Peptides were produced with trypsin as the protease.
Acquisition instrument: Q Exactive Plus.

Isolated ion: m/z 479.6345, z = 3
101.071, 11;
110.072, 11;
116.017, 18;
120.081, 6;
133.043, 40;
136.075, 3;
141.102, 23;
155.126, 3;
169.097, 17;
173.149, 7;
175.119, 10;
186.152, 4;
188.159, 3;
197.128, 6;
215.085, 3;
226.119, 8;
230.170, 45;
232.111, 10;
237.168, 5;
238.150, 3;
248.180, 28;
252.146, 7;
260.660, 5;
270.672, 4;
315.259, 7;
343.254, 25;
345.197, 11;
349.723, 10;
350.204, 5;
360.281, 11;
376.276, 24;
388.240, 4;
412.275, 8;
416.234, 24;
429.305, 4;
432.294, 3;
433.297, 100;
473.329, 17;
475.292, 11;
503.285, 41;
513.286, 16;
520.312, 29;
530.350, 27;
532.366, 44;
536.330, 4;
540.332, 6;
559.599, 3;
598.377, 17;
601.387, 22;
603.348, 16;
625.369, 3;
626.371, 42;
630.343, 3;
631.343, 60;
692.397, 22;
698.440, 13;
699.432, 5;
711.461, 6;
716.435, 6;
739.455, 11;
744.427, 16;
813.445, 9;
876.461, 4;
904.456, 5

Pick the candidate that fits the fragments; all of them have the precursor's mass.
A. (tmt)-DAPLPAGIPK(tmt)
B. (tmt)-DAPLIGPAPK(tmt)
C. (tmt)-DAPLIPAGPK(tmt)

It's C: (tmt)-DAPLIPAGPK(tmt). Totals of matched b and y ions: 7 for A, 10 for B and 12 for C.

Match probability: 0.99
Identified fragments: 226.119 [internal PAG] | 230.170 [tag ion] | 237.168 [y2++] | 345.197 [b1] | 349.723 [y5++] | 376.276 [y1] | 388.240 [a2] | 416.234 [b2] | 473.329 [y2] | 513.286 [b3] | 530.350 [y3] | 598.377 [a4] | 601.387 [y4] | 626.371 [b4] | 698.440 [y5] | 711.461 [a5] | 739.455 [b5]
Apparently also in the isolation window: (tmt)-LC(cam)QLC(cam)VGK(tmt) [z=3] - 433.297 [y2] | 503.285 [b2] | 532.366 [y3] | 631.343 [b3] | 692.397 [y4] | 744.427 [b4] | 904.456 [b5]